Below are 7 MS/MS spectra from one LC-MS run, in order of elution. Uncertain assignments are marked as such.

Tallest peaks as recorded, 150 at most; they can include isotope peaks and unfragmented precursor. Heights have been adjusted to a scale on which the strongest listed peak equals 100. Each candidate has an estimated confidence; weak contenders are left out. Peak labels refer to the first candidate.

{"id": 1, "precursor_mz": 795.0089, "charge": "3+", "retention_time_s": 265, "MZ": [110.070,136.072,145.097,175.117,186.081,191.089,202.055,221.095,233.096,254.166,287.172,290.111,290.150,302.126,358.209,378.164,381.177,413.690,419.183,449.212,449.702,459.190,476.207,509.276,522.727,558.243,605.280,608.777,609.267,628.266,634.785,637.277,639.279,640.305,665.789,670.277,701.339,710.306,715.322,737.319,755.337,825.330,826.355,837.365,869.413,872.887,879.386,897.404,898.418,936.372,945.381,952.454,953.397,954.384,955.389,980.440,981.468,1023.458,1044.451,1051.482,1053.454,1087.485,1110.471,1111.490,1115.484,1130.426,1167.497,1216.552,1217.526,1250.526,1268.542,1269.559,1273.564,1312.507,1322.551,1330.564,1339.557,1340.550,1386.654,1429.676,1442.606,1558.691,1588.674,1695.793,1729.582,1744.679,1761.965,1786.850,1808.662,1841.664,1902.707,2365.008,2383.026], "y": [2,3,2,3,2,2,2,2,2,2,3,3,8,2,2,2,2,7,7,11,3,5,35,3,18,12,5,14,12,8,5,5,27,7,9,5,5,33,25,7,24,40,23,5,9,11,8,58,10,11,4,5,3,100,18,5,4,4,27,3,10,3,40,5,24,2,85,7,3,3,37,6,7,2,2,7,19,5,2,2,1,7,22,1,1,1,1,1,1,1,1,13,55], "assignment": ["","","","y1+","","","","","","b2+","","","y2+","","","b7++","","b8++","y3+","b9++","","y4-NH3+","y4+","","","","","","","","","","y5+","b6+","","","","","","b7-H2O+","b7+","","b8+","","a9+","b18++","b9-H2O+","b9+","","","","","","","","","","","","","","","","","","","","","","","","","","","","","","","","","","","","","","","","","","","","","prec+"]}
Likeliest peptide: RPGEEADAAMATGGVEDSYGEDR
Confidence: high, 90%

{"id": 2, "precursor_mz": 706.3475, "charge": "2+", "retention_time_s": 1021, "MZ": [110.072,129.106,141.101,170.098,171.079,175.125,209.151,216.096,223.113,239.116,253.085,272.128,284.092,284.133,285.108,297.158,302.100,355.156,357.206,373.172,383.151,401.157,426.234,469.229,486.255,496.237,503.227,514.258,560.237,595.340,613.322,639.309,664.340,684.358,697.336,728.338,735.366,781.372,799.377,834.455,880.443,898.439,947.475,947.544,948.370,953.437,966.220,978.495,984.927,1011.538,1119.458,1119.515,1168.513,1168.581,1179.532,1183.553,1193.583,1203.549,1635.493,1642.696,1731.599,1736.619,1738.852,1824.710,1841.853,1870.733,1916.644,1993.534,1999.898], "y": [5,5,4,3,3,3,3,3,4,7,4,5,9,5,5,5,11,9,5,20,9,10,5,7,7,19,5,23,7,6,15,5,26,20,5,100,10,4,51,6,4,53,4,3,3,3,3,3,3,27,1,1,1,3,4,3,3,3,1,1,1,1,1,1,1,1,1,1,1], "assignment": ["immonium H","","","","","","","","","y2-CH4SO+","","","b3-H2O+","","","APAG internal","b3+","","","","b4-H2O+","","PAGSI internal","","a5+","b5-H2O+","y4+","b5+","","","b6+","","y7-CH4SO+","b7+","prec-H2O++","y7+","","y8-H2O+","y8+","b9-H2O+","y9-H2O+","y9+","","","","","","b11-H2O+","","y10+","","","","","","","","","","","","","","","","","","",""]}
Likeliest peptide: EGDVIVAPAGSIM[+15.9949]H
Confidence: high, 90%

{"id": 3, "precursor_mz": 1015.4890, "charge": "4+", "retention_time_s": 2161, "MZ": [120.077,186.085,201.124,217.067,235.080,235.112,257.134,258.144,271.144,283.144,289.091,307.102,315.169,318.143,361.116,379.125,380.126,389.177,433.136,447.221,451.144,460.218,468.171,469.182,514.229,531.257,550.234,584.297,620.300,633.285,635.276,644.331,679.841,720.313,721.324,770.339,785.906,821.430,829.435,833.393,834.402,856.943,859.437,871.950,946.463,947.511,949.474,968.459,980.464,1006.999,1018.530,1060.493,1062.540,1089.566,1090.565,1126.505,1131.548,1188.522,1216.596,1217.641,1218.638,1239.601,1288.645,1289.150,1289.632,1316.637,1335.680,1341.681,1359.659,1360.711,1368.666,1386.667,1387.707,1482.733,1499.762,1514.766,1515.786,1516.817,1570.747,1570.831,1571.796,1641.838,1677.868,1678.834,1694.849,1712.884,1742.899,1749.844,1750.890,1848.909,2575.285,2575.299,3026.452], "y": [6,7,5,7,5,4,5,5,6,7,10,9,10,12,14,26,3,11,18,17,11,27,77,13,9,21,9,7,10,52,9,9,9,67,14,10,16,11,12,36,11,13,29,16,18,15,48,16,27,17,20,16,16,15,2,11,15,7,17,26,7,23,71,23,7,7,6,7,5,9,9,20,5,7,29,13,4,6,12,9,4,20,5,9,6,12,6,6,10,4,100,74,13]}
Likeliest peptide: no reliable match

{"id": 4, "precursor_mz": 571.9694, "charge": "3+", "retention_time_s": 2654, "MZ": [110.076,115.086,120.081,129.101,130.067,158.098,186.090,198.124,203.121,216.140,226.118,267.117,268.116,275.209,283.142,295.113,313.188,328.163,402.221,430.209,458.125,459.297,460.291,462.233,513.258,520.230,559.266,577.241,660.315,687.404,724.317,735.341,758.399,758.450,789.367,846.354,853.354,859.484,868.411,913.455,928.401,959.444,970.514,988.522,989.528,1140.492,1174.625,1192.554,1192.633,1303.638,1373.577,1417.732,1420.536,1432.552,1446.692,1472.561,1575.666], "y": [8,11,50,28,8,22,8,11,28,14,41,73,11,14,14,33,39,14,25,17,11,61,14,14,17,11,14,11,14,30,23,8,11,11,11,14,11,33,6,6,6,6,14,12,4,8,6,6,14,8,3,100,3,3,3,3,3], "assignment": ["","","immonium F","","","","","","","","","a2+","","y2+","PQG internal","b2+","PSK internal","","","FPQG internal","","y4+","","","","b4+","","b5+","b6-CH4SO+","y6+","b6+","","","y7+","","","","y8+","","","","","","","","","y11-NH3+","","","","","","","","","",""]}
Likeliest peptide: M[+15.9949]FPQGFKTADLPSKK at M+3
Confidence: very high, 99%

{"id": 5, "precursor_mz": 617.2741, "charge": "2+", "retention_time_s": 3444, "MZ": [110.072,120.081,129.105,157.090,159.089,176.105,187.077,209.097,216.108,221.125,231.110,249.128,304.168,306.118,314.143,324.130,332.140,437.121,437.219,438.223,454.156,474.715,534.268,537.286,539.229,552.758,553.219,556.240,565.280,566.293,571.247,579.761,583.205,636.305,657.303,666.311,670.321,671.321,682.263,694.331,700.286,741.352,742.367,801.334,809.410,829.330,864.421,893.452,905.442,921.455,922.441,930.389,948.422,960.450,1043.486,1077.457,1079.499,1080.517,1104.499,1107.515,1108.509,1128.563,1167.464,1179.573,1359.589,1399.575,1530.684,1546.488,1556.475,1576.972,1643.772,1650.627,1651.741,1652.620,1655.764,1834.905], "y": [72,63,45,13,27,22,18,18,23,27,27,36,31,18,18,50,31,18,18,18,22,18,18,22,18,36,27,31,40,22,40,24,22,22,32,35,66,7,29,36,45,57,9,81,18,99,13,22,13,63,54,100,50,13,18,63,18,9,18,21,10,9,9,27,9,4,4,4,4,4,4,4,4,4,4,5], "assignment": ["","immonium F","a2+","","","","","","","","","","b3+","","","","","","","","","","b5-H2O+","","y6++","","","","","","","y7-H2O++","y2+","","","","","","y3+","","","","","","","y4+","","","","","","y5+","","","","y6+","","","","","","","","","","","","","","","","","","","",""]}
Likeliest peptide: GVFTFVC[+305.0682]R
Confidence: high, 85%

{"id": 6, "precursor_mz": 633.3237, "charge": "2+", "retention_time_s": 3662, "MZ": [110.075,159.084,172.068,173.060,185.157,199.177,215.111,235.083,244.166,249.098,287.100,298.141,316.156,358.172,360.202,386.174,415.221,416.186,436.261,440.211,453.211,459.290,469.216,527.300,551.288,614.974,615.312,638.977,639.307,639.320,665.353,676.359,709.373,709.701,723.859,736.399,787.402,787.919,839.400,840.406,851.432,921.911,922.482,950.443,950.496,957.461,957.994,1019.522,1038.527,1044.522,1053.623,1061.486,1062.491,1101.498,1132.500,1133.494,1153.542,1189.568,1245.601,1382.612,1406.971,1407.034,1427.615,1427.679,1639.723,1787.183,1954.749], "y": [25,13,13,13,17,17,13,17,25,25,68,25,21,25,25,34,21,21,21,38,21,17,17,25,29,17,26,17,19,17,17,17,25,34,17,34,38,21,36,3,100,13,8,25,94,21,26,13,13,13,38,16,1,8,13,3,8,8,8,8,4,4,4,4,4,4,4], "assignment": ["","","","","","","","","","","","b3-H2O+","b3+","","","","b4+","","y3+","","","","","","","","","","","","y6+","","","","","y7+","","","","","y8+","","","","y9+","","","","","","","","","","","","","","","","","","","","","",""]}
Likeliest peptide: DSIVDASAAVW[+3.9949]K
Confidence: low, 40%

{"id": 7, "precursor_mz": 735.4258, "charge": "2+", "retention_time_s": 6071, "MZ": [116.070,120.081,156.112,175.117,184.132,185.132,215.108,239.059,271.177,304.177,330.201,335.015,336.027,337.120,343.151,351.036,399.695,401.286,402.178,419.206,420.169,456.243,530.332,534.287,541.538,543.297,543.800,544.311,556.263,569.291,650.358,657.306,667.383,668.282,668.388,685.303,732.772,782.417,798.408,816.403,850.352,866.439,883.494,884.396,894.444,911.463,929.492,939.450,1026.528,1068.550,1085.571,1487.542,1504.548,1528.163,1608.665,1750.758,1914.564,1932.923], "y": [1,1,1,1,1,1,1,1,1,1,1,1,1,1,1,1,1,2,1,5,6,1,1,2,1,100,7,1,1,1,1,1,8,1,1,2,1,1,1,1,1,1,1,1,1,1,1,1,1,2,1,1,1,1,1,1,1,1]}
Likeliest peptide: unknown

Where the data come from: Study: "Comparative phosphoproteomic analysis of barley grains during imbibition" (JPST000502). Recorded for this sample: organism: Hordeum vulgare; strain: Golden Promise; material: embryo; extract: phosphopeptide enrichment (HAMMOC, titania). The protein sample was treated with trypsin for digestion. Mass spectrometer used: TripleTOF 5600.